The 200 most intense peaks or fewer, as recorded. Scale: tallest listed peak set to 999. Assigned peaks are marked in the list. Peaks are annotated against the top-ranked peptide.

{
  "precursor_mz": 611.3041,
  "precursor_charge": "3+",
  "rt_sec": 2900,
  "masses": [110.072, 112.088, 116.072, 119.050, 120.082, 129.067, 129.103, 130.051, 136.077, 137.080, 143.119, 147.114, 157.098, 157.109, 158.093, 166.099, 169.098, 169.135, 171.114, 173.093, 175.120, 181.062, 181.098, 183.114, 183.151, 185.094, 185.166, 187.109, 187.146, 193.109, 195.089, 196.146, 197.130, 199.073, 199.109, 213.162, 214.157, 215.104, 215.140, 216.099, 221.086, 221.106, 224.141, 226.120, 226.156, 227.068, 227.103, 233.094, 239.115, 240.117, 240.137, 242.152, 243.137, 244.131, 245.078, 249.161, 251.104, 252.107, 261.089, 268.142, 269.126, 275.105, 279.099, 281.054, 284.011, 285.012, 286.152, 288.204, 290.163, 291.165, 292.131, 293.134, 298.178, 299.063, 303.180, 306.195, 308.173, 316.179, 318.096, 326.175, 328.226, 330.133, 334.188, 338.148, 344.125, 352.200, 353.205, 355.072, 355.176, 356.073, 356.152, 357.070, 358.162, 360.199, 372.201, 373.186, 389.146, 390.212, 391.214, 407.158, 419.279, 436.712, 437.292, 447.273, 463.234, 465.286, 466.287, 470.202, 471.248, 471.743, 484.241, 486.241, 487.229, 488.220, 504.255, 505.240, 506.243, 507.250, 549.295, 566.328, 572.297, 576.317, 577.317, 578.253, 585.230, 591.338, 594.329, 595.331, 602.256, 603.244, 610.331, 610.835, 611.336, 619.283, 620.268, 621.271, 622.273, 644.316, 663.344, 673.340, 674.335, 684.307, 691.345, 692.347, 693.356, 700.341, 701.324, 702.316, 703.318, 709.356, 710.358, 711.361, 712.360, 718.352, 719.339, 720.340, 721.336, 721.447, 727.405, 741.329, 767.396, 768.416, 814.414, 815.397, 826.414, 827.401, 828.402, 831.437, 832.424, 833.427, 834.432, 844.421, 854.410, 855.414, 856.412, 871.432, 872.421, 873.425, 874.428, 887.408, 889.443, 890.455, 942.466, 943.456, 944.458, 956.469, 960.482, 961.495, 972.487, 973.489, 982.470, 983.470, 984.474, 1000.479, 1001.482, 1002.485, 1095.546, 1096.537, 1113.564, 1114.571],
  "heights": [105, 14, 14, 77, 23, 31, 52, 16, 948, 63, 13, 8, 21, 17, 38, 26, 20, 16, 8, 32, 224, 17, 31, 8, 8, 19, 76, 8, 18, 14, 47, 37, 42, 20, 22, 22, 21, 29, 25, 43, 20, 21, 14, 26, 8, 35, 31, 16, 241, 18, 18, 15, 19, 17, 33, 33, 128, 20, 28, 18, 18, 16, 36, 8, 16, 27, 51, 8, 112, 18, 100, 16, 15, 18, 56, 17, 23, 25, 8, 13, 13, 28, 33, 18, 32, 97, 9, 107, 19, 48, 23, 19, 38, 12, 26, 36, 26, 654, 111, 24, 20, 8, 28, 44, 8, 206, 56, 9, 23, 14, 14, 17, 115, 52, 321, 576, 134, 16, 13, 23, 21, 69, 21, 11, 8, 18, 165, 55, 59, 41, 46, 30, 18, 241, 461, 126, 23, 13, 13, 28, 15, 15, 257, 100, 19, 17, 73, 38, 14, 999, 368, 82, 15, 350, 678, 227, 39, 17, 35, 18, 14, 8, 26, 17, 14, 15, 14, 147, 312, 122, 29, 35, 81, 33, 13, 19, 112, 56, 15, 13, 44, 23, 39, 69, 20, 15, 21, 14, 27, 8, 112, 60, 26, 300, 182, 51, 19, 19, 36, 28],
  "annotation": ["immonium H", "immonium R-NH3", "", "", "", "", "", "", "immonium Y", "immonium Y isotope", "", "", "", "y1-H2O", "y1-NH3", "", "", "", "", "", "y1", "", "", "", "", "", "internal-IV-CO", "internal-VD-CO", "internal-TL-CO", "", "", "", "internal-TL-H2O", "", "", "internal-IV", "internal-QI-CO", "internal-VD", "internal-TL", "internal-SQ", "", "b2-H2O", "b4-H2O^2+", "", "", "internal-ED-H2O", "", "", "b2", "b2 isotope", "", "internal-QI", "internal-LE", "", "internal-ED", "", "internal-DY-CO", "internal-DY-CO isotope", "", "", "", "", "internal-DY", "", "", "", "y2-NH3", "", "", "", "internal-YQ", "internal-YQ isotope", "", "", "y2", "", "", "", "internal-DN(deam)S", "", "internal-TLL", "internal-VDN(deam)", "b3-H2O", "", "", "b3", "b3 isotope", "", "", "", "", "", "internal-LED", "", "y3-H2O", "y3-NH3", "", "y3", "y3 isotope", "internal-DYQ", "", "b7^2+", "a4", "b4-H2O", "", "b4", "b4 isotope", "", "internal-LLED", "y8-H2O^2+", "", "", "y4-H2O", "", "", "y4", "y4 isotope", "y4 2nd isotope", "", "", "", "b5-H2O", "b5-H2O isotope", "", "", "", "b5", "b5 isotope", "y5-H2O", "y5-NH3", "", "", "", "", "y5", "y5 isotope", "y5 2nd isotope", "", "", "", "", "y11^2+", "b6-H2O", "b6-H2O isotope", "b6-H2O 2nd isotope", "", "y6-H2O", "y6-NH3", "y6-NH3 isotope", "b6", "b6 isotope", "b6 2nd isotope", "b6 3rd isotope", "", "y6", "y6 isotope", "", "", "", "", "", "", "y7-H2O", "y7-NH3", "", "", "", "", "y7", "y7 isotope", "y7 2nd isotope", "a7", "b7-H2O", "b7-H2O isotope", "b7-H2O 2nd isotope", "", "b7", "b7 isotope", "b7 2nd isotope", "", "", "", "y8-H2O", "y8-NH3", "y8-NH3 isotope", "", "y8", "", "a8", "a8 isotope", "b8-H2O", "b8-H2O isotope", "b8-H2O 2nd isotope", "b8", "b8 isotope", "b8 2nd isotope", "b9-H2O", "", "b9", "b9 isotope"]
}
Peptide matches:
* HTLLEDYQIVDN(deam)SQR (very high, 99%)
Modified residues: deamidation on N12
Formula: C78H122N22O29
Calculated mass: 1830.8748 Da
Precursor mass error: +8.5 ppm
Explained intensity: 77%
Bond coverage: 13 of 14
Organism: Homo sapiens

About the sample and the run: Organism of origin: Homo sapiens. The fragments were produced by HCD.